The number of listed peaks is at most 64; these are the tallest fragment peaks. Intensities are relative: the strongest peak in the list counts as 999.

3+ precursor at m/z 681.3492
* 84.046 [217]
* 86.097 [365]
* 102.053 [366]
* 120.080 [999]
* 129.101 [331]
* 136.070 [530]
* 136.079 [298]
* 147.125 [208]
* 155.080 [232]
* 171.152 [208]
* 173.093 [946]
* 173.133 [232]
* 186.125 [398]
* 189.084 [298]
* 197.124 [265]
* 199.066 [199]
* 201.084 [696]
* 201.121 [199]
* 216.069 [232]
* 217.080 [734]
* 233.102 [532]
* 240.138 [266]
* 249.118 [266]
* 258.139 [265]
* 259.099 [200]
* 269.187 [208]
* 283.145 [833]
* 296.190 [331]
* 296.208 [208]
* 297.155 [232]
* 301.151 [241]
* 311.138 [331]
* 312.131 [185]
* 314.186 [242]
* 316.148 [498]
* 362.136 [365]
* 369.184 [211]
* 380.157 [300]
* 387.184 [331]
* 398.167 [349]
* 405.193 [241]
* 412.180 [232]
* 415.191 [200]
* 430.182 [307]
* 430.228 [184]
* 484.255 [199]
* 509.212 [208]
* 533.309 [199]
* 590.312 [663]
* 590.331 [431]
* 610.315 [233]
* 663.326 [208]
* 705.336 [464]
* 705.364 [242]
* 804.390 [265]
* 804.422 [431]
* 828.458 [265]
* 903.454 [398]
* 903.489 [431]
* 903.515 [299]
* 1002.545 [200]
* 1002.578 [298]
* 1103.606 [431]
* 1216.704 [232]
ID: AEFYSEVLTVVVDGKEEK [fairly high, 90%]
Theoretical neutral mass: 2041.0256 Da
Precursor error: +0.1 ppm
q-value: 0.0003
Observed mass: 2041.026 Da
Order taken from the database: A1-E2, F3-L8, G14-K15, E16-K18
Peak annotations: 86.097: L/I immonium; 120.080: F immonium; 129.101: y1-H2O; 173.093: a2; 201.084: b2; 301.151: int DGK; 316.148: int SEV; 380.157: int FYS-H2O; 387.184: y3-H2O; 398.167: int FYS; 405.193: y3; 590.312: y5; 705.336: y6; 804.422: y7; 903.489: y8; 1002.545: y9; 1103.606: y10

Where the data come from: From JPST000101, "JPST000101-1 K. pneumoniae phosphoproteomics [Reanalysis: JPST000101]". Material from Klebsiella pneumoniae was analysed. Recorded for this sample: extract: phosphopeptide enrichment. The protease here was trypsin. The experiment used TripleTOF 5600 as its mass spectrometer.